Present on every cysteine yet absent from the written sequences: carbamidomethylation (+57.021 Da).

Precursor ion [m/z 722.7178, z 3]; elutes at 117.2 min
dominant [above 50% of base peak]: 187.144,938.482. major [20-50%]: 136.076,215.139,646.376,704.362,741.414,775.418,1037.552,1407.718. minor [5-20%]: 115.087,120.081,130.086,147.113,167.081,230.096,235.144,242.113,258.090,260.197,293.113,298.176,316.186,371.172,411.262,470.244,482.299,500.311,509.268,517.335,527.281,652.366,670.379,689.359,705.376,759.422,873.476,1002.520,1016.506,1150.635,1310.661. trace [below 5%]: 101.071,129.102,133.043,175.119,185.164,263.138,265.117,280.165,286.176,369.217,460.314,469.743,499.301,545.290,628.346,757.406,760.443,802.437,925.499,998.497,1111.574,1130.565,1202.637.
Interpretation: TLTLASTAPCLVYEEGSLIK - very high, 99%
Chemical formula: C96H160N22O32S
Monoisotopic mass: 2165.1290 Da
Bonds covered: 15 of 19
Neutral mass: 2165.132 Da
Order taken from the database: T1-L2, L4-A5, S6-A8
Peak annotations: [(147.113, "y1"), (260.197, "y2"), (187.144, "y3++"), (460.314, "y4"), (517.335, "y5"), (646.376, "y6"), (775.418, "y7"), (938.482, "y8"), (469.743, "y8++"), (1037.552, "y9"), (1150.635, "y10"), (1310.661, "y11"), (1407.718, "y12"), (704.362, "y12++"), (215.139, "b2"), (316.186, "b3"), (500.311, "b5"), (759.422, "b8"), (1016.506, "b10"), (129.102, "y1-H2O"), (130.086, "y1-NH3"), (757.406, "y7-H2O"), (298.176, "b3-H2O"), (411.262, "b4-H2O"), (482.299, "b5-H2O"), (670.379, "b7-H2O"), (741.414, "b8-H2O"), (998.497, "b10-H2O"), (1111.574, "b11-H2O"), (230.096, "internal-PC-CO"), (235.144, "internal-VY-CO"), (258.090, "internal-PC"), (263.138, "internal-VY"), (265.117, "internal-YE-CO"), (286.176, "internal-TLA"), (293.113, "internal-YE"), (371.172, "internal-PCL"), (470.244, "internal-PCLV"), (133.043, "imm C(cam)"), (136.076, "imm Y")]

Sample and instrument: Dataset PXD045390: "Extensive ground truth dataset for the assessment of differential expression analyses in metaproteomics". Enzyme: trypsin. Acquisition: HCD on Orbitrap Exploris 480.